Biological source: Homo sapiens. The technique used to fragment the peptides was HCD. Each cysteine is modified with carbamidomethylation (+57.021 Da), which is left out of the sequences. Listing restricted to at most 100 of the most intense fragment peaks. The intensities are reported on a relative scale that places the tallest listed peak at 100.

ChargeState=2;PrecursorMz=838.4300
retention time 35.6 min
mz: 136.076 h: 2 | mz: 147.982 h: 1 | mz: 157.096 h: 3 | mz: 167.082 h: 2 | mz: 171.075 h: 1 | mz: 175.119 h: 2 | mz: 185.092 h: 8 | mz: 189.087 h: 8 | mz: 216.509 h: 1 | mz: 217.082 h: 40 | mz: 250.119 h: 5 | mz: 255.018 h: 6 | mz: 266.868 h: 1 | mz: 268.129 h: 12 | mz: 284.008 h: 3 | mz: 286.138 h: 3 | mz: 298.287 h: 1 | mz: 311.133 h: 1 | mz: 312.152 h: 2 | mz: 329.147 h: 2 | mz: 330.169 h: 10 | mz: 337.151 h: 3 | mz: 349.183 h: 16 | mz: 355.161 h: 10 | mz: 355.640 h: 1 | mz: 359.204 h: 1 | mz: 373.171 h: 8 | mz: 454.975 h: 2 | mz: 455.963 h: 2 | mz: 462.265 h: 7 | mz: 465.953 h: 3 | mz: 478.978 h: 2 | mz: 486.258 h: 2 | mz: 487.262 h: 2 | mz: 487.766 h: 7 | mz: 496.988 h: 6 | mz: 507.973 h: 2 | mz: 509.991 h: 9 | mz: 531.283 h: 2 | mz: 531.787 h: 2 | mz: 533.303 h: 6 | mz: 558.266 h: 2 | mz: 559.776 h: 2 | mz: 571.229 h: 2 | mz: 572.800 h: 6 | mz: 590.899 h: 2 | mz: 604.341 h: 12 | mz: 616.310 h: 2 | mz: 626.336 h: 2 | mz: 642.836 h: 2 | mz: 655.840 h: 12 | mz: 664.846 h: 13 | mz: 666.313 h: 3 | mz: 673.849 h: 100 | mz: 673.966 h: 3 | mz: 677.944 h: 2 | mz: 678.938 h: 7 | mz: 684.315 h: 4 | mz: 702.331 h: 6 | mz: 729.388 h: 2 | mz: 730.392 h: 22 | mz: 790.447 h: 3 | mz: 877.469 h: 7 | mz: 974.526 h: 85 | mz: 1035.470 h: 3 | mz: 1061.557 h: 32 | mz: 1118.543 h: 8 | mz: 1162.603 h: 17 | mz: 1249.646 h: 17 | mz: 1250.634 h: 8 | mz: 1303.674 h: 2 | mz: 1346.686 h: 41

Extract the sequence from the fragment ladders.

Precursor (2+) at m/z 838.4300: neutral mass 1674.845 Da.

y series, read from the C-terminus, starting from water plus a proton (19.018):
y1 175.119: +156.101 = R
y3 349.183: +174.064 = perhaps S + S
y4 462.265: +113.082 = L/I
y5 533.303: +71.038 = A
y6 604.341: +71.038 = A
y8 790.447: +186.106 = a gap that could be S + V
y9 877.469: +87.022 = S
y10 974.526: +97.057 = P
y11 1061.557: +87.031 = S
y12 1162.603: +101.046 = T
y13 1249.646: +87.043 = S
y14 1346.686: +97.040 = P
Remaining mass between the last y ion and MH+: 329.17 = a gap that this step does not resolve

b series, N-terminal end first, starting from the mass of a proton (1.007):
b2 217.082: +216.075 = a gap that could be D + T, or E + S
b3 330.169: +113.087 = L/I
b 702.331: +372.162 = perhaps W + W

Together the steps give [216.075 Da]LPSTSPS[186.106 Da]AAL[174.064 Da]R, with each open stretch written as its mass. L = Leu or Ile.

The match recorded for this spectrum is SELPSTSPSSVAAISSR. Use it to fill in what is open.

- SE: calculated 216.075, observed 216.075
- SV: calculated 186.100, observed 186.106
- SS: calculated 174.064, observed 174.064
The whole peptide comes to 1674.842 Da, against 1674.845 measured.

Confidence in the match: high, 99%
Assigned peaks:
157.096: int(PS-CO)
167.082: int(PS-H2O)
175.119: y1
185.092: int(PS)
189.087: a2
217.082: b2
268.129: int(PST-H2O)
286.138: int(PST)
312.152: b3-H2O
330.169: b3
349.183: y3
373.171: int(PSTS)
462.265: y4
487.766: y10++
531.283: y11++
531.787: y11++ 13C
533.303: y5
572.800: y12-H2O++
604.341: y6
664.846: y14-H2O++
673.849: y14++
684.315: b7-H2O
702.331: b7
730.392: y15++
790.447: y8
877.469: y9
974.526: y10
1061.557: y11
1162.603: y12
1249.646: y13
1346.686: y14